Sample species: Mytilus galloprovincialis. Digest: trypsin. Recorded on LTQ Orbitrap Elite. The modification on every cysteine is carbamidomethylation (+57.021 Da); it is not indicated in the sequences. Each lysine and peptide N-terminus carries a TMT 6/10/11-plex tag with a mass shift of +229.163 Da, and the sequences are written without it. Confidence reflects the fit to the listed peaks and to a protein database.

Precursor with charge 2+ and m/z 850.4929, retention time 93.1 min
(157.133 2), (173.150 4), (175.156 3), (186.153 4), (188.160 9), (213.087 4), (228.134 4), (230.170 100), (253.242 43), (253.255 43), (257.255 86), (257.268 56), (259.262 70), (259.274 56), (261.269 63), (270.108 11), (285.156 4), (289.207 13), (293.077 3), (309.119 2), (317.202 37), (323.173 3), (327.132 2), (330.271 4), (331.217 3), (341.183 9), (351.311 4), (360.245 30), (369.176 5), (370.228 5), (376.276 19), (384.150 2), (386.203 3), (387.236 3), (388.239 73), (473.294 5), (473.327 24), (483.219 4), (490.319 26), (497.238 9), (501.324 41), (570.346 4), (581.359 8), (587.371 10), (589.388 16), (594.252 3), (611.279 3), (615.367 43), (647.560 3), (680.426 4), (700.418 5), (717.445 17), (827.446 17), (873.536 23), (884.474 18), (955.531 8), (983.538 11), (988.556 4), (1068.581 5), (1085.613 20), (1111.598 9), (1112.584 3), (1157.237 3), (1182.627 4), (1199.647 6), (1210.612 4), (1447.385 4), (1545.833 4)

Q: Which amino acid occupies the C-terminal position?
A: Lysine (K).

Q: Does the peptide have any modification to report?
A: No, nothing to report.

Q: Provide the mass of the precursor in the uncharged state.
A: 1698.971 Da; that is (m/z − 1.00728) times 2.

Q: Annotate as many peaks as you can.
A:
376.276 → y1 +K
490.319 → y2 +N
589.388 → y3 +V
717.445 → y4 +Q
873.536 → y6 +GV
988.556 → y7 +D
1085.613 → y8 +P
317.202 → b1 +S
388.239 → b2 +A
501.324 → b3 +I
615.367 → b4 +N
827.446 → b6 +PD
884.474 → b7 +G
983.538 → b8 +V
1111.598 → b9 +Q
473.294 → y2-NH3
700.418 → y4-NH3
1068.581 → y8-NH3
1182.627 → y9-NH3
370.228 → b2-H2O
289.207 → a1
360.245 → a2
473.327 → a3
587.371 → a4
213.087 → int(PD)
228.134 → int(IN)
270.108 → int(PDG)
285.156 → int(GVQ)
327.132 → int(NPD)
369.176 → int(PDGV)
384.150 → int(NPDG)
497.238 → int(PDGVQ)
230.170 → whole tag

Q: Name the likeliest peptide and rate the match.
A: SAINPDGVQVNK, 99%

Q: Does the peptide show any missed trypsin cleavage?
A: Count: 0.

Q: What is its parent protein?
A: cellulase (MGAL_10B058072, A0A8B6CAT4), residues 862 to 873.